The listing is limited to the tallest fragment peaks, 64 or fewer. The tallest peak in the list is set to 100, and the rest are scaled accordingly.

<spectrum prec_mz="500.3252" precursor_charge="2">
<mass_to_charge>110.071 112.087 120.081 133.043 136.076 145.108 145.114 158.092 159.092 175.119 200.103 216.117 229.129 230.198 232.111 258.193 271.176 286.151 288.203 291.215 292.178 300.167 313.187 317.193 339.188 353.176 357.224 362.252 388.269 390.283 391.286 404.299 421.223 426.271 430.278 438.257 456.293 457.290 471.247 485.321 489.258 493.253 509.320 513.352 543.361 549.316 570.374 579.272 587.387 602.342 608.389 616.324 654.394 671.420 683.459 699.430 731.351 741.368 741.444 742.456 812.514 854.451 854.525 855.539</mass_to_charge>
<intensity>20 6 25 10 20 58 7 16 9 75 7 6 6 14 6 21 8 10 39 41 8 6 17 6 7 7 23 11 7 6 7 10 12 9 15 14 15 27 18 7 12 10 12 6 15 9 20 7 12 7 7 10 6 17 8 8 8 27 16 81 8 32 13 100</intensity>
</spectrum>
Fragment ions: 175.119 [y1 +R], 317.193 [y3 +AA], 430.278 [y4 +L], 543.361 [y5 +I], 671.420 [y6 +Q], 742.456 [y7 +A], 258.193 [b1 +[iTRAQ4plex]-L], 457.290 [b3 +AQ], 570.374 [b4 +I], 683.459 [b5 +L], 158.092 [y1-NH3], 229.129 [y2-NH3], 300.167 [y3-NH3], 654.394 [y6-NH3], 230.198 [a1], 313.187 [int AQI], 426.271 [int AQIL], 112.087 [Imm-R-NH3], 145.108 [whole tag]
Interpretation: [iTRAQ4plex]-LAQILAAR
Certainty: almost certain
Next best: nothing close
Modified residues: an iTRAQ 4-plex tag on the N-terminus; Theoretical neutral mass: 998.6358 Da; Mass error: -0.0 ppm; Explained intensity: 39%; Protein match: Deubiquitinase OTUD6B (Otud6b, Q8K2H2); Taxon: Mus musculus; Measured neutral mass: 998.636 Da

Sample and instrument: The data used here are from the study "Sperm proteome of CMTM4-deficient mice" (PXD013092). Biological source: Mus musculus. Recorded for this sample: material: sperm; itraq mix: Cmtm4 knockout and wild type. The proteins had been digested by trypsin. Data were collected on Q Exactive.